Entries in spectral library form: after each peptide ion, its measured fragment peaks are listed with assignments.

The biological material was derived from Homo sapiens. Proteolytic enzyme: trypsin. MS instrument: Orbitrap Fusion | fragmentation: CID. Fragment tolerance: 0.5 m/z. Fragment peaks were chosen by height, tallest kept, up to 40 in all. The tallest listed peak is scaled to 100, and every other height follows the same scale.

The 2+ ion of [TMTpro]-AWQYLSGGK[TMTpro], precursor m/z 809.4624
376.18 48 b1
451.32 29 y1
562.36 43 b2
565.33 50 y3
566.29 28
652.40 84 y4
653.40 21 y4 iso1
690.45 49 b3
721.34 30
756.72 49
765.45 57 y5
772.45 21
786.69 20
791.34 20
797.77 20
800.64 95 prec-H2O^2
853.45 57 b4
864.80 25
873.83 21
874.70 23
896.13 23
913.60 20
928.58 57 y6
929.64 31 y6 iso1
966.57 83 b5
967.51 29 b5 iso1
987.96 31
1039.59 20 y7-NH3
1053.60 35 b6
1056.57 28 y7
1133.95 23
1134.94 29
1135.85 56
1242.72 63 y8
1458.81 88
1459.76 48
1461.83 79
1462.91 43
1463.84 100
1464.82 42
Match confidence: secure, 99%